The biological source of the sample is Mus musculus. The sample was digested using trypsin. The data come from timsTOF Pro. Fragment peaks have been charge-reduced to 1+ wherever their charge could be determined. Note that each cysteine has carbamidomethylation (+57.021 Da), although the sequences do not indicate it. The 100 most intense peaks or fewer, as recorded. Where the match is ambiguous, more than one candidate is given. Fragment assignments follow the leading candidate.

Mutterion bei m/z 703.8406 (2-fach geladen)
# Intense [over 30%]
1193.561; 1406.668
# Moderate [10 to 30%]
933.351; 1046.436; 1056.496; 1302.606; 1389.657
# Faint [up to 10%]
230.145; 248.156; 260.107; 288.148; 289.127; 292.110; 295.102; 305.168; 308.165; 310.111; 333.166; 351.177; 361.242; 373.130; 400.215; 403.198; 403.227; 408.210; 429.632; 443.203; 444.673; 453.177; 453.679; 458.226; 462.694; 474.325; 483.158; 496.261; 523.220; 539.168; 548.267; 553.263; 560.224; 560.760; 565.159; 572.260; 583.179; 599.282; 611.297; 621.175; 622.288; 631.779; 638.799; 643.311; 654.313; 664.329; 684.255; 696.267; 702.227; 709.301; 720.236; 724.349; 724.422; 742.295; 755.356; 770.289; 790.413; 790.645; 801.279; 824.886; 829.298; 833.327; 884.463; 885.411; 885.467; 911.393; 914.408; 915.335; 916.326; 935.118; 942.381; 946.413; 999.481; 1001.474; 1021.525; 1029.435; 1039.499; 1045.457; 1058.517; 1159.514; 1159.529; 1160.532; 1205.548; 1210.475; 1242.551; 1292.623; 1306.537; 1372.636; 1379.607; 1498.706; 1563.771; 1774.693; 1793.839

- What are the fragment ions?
  - y_2, 248.156
- y_3, 361.242
- y_4, 474.325
- y_6, 724.422
- y_7, 884.463
- y_8, 999.481
- y_9, 1056.496
- y_10, 1193.561
- y_11, 1292.623
- b_3, 351.177
- b_5, 523.220
- b_7, 770.289
- b_8, 933.351
- b_9, 1046.436
- b_10, 1159.514
- y_2-H2O, 230.145
- b_3-H2O, 333.166
- b_8-H2O, 915.335
- b_8-NH3, 916.326
- b_11-H2O, 1242.551
- a_7, 742.295
- parent, 1406.668

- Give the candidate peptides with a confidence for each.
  {"NVHGDCSYILTK": 0.99}

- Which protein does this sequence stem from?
  Mucin-2 (Muc5b, E9Q5I3), residues 446 to 457.